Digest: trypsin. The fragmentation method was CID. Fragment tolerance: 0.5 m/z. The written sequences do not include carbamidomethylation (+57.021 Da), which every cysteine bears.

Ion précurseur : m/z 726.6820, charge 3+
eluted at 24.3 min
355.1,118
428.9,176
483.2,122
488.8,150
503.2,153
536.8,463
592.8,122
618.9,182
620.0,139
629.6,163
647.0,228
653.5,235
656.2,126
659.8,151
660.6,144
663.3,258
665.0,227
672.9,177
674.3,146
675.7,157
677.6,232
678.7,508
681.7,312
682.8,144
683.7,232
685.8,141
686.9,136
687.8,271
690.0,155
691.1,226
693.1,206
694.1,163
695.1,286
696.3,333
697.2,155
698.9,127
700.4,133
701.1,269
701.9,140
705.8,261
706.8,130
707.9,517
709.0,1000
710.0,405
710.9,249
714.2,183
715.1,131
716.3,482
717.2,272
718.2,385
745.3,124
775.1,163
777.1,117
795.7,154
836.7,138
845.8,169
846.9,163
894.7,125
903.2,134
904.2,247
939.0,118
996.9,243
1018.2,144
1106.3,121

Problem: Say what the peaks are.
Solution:
- b4-18, 355.1
- y4, 503.2
- y10^2, 536.8
- y6-18, 700.4
- y6, 718.2
- y15^2, 795.7
- y18^2, 939.0

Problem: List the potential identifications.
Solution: DADADTTSNSKPVTGSQSQLR
Confidence: 0.99

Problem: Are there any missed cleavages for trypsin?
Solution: None.